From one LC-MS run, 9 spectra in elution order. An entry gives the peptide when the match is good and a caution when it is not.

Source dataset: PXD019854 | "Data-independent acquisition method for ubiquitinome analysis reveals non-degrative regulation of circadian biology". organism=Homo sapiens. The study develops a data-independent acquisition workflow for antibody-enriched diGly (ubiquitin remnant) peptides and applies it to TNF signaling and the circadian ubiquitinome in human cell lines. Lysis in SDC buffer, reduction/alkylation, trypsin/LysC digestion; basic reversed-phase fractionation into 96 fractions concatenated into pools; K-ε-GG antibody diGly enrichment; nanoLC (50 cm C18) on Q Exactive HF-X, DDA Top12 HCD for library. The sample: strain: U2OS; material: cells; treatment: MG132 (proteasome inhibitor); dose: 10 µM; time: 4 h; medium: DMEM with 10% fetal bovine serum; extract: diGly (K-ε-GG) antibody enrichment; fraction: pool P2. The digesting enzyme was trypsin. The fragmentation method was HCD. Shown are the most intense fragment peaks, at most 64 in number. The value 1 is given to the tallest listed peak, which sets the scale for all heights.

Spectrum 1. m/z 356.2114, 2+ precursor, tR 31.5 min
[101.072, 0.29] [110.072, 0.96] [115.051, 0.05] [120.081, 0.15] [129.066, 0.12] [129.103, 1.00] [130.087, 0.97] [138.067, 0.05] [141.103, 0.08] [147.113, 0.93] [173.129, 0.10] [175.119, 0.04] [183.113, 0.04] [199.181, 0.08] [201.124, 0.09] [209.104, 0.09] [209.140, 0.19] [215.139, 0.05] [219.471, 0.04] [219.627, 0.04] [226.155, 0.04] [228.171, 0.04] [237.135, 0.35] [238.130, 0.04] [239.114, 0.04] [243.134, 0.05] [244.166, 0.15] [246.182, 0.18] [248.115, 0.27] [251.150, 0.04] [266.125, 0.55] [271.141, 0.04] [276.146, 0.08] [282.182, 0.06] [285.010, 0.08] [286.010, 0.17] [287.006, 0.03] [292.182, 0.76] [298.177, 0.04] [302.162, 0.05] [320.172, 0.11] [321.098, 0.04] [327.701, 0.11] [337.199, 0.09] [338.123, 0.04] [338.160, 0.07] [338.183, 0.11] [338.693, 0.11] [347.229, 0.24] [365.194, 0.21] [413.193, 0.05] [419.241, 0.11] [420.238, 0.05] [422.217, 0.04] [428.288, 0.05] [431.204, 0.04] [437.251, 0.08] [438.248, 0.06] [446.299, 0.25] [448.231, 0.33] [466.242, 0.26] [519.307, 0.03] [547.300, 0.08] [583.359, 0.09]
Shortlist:
1) GAHVSLK: unlikely
Measured neutral mass: 710.408 Da
Peak assignments:
m/z 101.072: a(2)
m/z 110.072: imm. H
m/z 129.066: b(2)
m/z 129.103: y(1)-H2O
m/z 130.087: y(1)-NH3
m/z 147.113: y(1)
m/z 173.129: int. SL-CO
m/z 183.113: int. SL-H2O
m/z 201.124: int. SL
m/z 209.104: int. AH
m/z 209.140: int. HV-CO
m/z 215.139: y(4)-NH3²⁺
m/z 237.135: int. HV
m/z 238.130: a(3)
m/z 248.115: b(3)-H2O
m/z 266.125: b(3)
m/z 292.182: y(5)²⁺
m/z 327.701: y(6)²⁺
m/z 337.199: a(4)
m/z 347.229: y(3)
m/z 365.194: b(4)
m/z 428.288: y(4)-H2O
m/z 437.251: int. HVSL
m/z 446.299: y(4)
m/z 547.300: b(6)-H2O
m/z 583.359: y(5)

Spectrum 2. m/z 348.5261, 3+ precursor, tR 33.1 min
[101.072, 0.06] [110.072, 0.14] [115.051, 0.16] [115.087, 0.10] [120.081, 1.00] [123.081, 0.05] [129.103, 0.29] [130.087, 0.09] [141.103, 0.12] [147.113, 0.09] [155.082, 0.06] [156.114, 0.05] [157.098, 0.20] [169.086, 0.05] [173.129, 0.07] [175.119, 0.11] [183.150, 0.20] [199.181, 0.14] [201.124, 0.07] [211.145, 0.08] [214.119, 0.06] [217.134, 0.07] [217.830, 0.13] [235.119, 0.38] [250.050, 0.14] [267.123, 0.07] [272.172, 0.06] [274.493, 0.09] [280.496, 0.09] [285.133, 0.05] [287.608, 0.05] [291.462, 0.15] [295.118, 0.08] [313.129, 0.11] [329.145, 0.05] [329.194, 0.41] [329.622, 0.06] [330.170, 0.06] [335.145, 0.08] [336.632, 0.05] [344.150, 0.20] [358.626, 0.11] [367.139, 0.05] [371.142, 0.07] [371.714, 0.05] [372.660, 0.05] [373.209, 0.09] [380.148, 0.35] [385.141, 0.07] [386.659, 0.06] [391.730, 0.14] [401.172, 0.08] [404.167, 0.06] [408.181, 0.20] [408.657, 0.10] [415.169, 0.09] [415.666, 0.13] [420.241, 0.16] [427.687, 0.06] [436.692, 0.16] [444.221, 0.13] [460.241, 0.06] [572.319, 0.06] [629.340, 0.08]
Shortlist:
1) FPLK[GG]DGPR: possible
Measured neutral mass: 1042.556 Da
Peak assignments:
m/z 120.081: imm. F
m/z 175.119: y(1)
m/z 217.134: a(2)
m/z 272.172: y(2)
m/z 329.194: y(3)
m/z 444.221: y(4)

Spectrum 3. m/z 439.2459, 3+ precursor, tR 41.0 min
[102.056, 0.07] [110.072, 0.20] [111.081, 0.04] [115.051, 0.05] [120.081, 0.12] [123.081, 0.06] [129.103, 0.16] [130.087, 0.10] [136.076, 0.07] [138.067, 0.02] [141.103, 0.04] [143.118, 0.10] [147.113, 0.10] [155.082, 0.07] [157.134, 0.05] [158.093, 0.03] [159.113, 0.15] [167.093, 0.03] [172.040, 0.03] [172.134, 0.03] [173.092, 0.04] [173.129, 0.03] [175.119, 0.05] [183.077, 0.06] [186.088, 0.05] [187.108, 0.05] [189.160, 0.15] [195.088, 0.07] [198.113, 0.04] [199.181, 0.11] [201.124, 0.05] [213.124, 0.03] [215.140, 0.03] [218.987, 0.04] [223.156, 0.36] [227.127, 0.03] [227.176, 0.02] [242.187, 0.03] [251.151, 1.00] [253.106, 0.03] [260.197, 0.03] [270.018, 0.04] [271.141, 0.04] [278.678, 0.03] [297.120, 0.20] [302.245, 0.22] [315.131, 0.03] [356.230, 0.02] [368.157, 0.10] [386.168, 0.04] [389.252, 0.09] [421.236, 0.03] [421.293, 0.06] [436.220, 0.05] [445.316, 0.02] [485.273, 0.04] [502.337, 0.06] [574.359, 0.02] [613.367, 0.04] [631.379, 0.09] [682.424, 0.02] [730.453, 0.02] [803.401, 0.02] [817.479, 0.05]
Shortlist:
1) EANAISVELK[GG]K: confident
PTMs: a diglycine remnant of ubiquitin on K10
Calculated mass: 1314.7143 Da
Mass error: +1.2 ppm
Cleavages seen: 8 of 10
Measured neutral mass: 1314.716 Da
Peak assignments:
m/z 102.056: a(1)
m/z 129.103: y(1)-H2O
m/z 130.087: y(1)-NH3
m/z 147.113: y(1)
m/z 173.092: a(2)
m/z 183.077: b(2)-H2O
m/z 297.120: b(3)-H2O
m/z 315.131: b(3)
m/z 368.157: b(4)-H2O
m/z 386.168: b(4)
m/z 389.252: y(2)
m/z 485.273: int. ELK[GG]
m/z 502.337: y(3)
m/z 613.367: y(4)-H2O
m/z 631.379: y(4)
m/z 730.453: y(5)
m/z 817.479: y(6)

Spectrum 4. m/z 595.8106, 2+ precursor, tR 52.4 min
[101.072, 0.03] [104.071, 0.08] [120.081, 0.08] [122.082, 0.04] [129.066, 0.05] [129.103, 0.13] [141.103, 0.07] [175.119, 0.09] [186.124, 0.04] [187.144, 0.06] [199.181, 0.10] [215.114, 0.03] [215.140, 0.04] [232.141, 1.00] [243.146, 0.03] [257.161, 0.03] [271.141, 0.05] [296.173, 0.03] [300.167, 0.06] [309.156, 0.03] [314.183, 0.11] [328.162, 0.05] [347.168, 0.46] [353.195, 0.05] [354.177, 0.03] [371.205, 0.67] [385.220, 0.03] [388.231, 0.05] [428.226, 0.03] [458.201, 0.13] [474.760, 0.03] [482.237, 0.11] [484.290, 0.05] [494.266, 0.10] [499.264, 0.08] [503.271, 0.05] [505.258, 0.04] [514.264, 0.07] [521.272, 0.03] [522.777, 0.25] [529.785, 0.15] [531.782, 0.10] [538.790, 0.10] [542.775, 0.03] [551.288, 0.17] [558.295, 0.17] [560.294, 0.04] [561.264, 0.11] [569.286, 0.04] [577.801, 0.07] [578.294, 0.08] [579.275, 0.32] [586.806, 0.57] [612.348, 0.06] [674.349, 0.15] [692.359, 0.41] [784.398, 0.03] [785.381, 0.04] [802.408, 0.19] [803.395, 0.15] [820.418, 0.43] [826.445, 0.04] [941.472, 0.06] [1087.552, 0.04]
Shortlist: none found
Measured neutral mass: 1189.607 Da

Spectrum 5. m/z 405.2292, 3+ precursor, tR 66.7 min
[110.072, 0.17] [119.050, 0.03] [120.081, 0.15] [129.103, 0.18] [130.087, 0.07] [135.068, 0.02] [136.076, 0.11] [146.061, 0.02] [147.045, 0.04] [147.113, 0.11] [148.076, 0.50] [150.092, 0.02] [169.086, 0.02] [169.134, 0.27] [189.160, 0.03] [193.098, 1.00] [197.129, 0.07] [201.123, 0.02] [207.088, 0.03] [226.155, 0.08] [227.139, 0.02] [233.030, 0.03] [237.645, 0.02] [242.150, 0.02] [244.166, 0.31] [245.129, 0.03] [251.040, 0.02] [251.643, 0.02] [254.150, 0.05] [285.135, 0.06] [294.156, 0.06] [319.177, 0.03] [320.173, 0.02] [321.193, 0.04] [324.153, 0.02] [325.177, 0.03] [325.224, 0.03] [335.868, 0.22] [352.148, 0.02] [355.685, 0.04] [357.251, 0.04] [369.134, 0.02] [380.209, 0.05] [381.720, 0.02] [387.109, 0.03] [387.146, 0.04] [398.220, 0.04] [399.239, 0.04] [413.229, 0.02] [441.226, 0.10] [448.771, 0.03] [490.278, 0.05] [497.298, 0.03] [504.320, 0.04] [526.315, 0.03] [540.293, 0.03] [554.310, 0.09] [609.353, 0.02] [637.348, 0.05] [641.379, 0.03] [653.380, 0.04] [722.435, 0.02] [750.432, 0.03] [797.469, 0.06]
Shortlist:
1) ETRHSVFIPK: likely
Measured neutral mass: 1212.666 Da
Peak assignments:
m/z 110.072: imm. H
m/z 120.081: imm. F
m/z 129.103: y(1)-H2O
m/z 130.087: y(1)-NH3
m/z 147.113: y(1)
m/z 226.155: y(2)-H2O
m/z 227.139: y(2)-NH3
m/z 244.166: y(2)
m/z 355.685: b(6)²⁺
m/z 357.251: y(3)
m/z 504.320: y(4)

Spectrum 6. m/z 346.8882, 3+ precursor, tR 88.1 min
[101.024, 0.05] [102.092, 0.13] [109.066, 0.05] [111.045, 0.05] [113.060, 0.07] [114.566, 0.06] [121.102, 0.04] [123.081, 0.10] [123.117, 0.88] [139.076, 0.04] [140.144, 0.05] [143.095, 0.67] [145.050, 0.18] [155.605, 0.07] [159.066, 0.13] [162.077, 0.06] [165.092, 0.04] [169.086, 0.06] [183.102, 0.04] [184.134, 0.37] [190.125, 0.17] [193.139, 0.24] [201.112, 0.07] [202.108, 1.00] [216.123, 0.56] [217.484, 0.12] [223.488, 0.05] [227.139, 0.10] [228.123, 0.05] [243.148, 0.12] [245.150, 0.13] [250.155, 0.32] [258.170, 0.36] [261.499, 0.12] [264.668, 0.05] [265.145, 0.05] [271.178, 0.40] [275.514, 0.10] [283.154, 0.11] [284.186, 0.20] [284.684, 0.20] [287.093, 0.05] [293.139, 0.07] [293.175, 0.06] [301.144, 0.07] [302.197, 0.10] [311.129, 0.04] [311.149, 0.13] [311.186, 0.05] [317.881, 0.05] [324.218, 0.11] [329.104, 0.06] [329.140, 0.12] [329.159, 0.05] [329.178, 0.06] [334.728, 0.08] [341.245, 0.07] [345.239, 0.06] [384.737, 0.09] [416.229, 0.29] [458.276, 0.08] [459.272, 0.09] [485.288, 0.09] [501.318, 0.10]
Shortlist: unknown
Measured neutral mass: 1037.643 Da

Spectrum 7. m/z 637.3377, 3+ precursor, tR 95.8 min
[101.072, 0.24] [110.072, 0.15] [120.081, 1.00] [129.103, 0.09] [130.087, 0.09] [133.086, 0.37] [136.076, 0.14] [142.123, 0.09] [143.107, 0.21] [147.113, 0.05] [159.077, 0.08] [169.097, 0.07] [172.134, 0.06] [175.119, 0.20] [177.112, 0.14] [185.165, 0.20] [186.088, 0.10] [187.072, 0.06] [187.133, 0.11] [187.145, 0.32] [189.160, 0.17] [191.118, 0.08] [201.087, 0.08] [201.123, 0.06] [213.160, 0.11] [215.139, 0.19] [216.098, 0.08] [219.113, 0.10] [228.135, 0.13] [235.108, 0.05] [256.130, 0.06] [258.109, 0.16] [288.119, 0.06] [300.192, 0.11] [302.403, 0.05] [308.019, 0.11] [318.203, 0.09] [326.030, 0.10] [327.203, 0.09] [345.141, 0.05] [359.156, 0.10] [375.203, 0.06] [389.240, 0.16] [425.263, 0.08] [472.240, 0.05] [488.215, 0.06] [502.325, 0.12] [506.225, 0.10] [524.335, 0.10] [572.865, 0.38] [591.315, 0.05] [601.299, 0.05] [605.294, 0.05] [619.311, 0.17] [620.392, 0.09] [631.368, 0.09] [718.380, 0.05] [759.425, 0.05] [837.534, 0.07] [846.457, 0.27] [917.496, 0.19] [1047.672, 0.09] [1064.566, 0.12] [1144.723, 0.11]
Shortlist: no reliable match
Measured neutral mass: 1908.991 Da

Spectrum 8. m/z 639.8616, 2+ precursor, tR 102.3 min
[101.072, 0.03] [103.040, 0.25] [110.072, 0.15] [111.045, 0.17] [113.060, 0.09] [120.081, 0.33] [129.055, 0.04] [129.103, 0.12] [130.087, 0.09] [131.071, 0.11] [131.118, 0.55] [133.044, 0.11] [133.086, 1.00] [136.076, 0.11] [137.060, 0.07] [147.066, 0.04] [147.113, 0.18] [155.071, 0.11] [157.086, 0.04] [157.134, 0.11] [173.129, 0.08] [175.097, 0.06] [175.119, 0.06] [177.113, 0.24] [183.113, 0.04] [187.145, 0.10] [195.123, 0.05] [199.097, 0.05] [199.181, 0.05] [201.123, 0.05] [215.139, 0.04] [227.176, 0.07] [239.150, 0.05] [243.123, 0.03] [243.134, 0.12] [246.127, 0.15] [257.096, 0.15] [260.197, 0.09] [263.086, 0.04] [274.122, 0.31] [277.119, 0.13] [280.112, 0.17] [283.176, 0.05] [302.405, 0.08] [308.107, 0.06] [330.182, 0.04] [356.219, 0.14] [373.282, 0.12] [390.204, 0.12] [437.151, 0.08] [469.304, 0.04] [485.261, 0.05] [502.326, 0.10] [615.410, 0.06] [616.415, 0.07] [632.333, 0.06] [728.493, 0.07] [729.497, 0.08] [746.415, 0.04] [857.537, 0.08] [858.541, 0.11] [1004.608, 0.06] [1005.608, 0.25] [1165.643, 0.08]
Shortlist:
1) IC[Carbamidomethyl]FELLELLK picked at isotope +1: probable
PTMs: carbamidomethylation on C2
Calculated mass: 1276.7101 Da
Cleavages seen: 8 of 9
Measured neutral mass: 1277.709 Da (M+1 peak)
Peak assignments:
m/z 120.081: imm. F
m/z 129.103: y(1)-H2O
m/z 130.087: y(1)-NH3
m/z 133.044: imm. C(cam)
m/z 147.113: y(1)
m/z 246.127: a(2)
m/z 260.197: y(2)
m/z 274.122: b(2)
m/z 356.219: int. ELL
m/z 373.282: y(3)
m/z 390.204: int. FEL
m/z 437.151: int. C[Carbamidomethyl]FE
m/z 469.304: int. LLEL
m/z 485.261: int. ELLE
m/z 502.326: y(4)
m/z 615.410: y(5)
m/z 616.415: y(5) M+1
m/z 728.493: y(6)
m/z 729.497: y(6) M+1
m/z 857.537: y(7)
m/z 858.541: y(7) M+1
m/z 1004.608: y(8)
m/z 1005.608: y(8) M+1

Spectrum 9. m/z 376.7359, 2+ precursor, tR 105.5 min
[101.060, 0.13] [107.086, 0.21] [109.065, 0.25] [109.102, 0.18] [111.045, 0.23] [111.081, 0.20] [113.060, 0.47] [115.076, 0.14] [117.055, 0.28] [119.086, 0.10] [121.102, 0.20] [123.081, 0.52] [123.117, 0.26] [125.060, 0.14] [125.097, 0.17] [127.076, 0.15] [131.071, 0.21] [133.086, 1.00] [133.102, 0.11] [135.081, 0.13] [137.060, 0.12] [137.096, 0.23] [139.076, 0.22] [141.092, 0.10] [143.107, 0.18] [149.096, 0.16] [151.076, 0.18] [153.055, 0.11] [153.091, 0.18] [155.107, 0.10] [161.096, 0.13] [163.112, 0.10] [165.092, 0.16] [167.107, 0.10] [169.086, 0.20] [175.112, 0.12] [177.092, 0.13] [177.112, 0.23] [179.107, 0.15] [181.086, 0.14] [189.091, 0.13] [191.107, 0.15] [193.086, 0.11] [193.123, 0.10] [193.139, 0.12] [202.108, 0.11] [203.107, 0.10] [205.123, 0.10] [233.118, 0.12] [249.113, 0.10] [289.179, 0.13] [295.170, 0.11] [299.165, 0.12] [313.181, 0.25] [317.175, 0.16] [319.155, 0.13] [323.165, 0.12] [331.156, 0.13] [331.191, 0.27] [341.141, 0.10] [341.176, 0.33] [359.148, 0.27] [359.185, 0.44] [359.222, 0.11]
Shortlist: no confident match
Measured neutral mass: 751.457 Da